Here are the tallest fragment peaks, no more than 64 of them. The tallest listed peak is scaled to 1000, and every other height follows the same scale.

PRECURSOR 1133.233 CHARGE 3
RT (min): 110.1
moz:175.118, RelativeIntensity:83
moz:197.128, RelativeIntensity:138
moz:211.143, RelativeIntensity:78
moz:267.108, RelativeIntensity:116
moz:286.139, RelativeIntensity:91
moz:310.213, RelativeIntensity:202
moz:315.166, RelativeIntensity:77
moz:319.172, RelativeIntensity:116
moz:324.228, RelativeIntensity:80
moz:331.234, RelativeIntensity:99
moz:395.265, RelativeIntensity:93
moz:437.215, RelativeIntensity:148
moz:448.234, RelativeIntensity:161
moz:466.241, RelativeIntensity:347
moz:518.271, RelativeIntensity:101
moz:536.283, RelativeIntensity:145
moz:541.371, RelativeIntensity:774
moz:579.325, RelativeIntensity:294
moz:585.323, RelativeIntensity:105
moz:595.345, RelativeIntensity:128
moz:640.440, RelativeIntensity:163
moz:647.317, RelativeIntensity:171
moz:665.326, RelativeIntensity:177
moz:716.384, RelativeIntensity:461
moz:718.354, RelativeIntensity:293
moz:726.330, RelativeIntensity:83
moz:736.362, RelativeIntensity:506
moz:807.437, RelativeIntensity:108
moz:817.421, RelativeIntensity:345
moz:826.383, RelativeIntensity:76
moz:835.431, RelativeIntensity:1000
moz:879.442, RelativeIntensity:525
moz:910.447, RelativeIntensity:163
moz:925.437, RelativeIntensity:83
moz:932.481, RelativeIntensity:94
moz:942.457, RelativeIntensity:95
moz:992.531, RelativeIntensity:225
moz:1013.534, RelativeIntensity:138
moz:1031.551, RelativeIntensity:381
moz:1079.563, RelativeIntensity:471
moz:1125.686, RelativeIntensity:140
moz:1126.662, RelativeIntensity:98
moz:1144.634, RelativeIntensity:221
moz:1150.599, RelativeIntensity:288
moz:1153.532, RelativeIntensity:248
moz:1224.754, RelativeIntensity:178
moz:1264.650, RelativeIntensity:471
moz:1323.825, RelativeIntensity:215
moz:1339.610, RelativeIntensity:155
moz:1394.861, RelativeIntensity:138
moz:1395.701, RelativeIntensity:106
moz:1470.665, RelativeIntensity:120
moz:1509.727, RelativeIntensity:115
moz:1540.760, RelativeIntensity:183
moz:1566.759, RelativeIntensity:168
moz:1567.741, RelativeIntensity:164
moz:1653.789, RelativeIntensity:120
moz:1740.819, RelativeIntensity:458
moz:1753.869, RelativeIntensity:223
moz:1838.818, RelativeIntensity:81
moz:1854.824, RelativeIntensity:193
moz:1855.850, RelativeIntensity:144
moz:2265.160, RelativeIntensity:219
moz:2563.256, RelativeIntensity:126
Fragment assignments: 175.12 is y1 +R | 319.17 is y3 +GS | 466.24 is y4 +F | 579.33 is y5 +L | 716.38 is y6 +H | 879.44 is y7 +Y | 992.53 is y8 +I | 1079.56 is y9 +S | 1150.60 is y10 +A | 1264.65 is y11 +N | 1509.73 is y13 +NM | 1566.76 is y14 +G | 1653.79 is y15 +S | 1740.82 is y16 +S | 1855.85 is y17 +D | 2563.26 is y24 | 536.28 is b5 | 665.33 is b6 +E | 736.36 is b7 +A | 835.43 is b8 +V | 932.48 is b9 +P | 1031.55 is b10 +V | 1144.63 is b11 +L | 448.23 is y4-H2O | 1838.82 is y17-NH3 | 1540.76 is y29-H2O²⁺ | 518.27 is b5-H2O | 647.32 is b6-H2O | 718.35 is b7-H2O | 817.42 is b8-H2O | 1013.53 is b10-H2O | 807.44 is a8 | 197.13 is internal VP | 267.11 is internal HE | 286.14 is internal LGD | 310.21 is internal PVL | 437.22 is internal VHEA | 595.35 is internal PVLLGD
Rank 1: EIGVHEAVPVLLGDIDSSGNMNASIYHLFGSR (almost certain)
Modified residues: none
Molecular formula: C149H233N41O48S
Intensity explained: 69%
From protein: Uncharacterized protein (g.16397, A0A1B6FN05)
Residues: 77-108
Neutral mass: 3396.677 Da
Stretches of unproven order: E1-H5, L12-I15, N20-M21, G30-S31
Further peaks fit a co-eluting peptide: VATDQENLAVVTDLGVVPILAK, 2+, precursor 1133.14. Ions: 331.23 is y3 | 541.37 is y5 | 640.44 is y6 | 942.46 is b9 | 1125.69 is y11 | 1224.75 is y12 | 1323.83 is y13 | 1394.86 is y14

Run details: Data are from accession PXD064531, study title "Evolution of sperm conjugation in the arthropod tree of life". Experimental condition: organism: Cuerna striata; material: spermatostyles (pooled from several males); extract: SDS-PAGE gel slice, in-gel tryptic digest; fraction: gel slice 3. Protein digestion was performed with trypsin. For these measurements the instrument was Orbitrap Fusion Lumos.